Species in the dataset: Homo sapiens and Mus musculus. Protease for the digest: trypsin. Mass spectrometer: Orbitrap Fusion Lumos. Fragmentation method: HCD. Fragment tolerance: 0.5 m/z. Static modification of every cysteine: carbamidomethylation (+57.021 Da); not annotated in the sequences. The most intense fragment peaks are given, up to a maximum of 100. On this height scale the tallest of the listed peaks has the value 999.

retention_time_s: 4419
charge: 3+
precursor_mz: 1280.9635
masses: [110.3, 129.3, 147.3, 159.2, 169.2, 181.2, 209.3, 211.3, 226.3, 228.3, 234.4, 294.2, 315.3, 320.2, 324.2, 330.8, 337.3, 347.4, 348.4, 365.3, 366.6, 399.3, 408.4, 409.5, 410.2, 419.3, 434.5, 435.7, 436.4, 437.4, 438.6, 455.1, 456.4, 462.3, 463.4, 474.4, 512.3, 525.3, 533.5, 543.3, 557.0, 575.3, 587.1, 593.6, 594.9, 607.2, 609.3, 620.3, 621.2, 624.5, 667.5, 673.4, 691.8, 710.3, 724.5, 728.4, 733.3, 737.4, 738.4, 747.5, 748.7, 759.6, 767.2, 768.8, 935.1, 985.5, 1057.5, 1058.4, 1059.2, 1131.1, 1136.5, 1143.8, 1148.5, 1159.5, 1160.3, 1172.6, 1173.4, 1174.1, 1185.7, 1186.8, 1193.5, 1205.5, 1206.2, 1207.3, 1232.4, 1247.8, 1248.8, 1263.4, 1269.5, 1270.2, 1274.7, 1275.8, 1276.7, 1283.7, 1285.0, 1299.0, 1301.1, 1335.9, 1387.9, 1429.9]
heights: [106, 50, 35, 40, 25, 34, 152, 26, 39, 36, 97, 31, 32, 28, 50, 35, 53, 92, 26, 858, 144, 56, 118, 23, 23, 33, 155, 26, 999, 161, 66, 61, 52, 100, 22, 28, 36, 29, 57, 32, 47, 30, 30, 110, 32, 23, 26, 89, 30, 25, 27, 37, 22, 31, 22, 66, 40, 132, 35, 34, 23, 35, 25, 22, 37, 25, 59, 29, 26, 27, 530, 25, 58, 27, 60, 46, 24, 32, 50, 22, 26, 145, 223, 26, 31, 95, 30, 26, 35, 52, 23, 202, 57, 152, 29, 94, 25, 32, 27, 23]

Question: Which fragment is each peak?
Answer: 147.3: y1 +K, 234.4: y2 +S, 347.4: y3 +L, 434.5: y4 +S, 620.3: y6 +SV, 1185.7: y11, 593.6: y11++, 1387.9: y13 +SD, 1205.5: y33+++, 228.3: b2 +VQ, 365.3: b3 +H, 436.4: b4 +A, 759.6: b7 +PPE, 1172.6: b11, 129.3: y1-H2O, 337.3: a3, 408.4: a4, 110.3: imm H, 159.2: imm W, 435.7: y4 isotope, 437.4: b4 isotope, 621.2: y6 isotope, 1173.4: b11 isotope, 1186.8: y11 isotope

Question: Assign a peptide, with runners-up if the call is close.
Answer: VQHAPPEMGPQPSAEASWQFFMSDKPLNLSVSLSK (99%)

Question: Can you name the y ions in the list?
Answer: y1, y2, y3, y4, y6, y11, y13 and y33.

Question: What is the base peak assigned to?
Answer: For m/z 436.4, the assignment is b4: the first 4 residues (VQHA), charge 1+.

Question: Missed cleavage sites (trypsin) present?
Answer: Zero.

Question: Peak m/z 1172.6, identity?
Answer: m/z 1172.6, ion b11, the first 11 residues (VQHAPPEMGPQ), charge 1+.